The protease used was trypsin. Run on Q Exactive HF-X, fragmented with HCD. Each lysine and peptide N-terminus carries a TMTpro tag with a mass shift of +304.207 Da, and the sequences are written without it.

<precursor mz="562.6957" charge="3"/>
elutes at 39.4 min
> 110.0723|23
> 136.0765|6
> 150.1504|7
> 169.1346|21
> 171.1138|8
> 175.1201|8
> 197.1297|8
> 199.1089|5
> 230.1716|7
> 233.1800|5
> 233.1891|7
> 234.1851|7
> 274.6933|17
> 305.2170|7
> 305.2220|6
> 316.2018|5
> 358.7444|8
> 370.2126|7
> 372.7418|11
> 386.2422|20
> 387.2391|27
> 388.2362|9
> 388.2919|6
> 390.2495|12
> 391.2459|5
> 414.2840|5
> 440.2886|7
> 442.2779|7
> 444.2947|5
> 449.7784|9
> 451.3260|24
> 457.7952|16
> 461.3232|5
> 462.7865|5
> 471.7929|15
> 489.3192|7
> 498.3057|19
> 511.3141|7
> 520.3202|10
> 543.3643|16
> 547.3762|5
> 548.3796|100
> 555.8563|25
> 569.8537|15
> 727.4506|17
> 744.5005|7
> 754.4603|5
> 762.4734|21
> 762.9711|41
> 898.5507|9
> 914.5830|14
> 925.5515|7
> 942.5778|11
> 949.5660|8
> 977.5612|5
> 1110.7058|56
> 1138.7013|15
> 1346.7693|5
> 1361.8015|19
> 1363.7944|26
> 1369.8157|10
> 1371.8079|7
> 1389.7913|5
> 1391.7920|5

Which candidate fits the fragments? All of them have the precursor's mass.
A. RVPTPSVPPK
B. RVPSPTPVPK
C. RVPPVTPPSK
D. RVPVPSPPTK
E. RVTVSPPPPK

Answer: B
Count the b and y ions that match: 9 for A, 11 for B, 2 for C, 2 for D and 6 for E.

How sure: 99%
Annotation: 451.33 y1 +K | 548.38 y2 +P | 274.69 y2++ | 744.50 y4 +PV | 461.32 b1 +R | 372.74 b4++ +VPS | 942.58 b6 +PT | 471.79 b6++ | 520.32 b7++ +P | 1138.70 b8 +V | 569.85 b8++ | 543.36 b2-NH3 | 727.45 b4-NH3 | 925.55 b6-NH3 | 462.79 b6-H2O++ | 511.31 b7-H2O++ | 914.58 a6 | 1110.71 a8 | 305.22 intact tag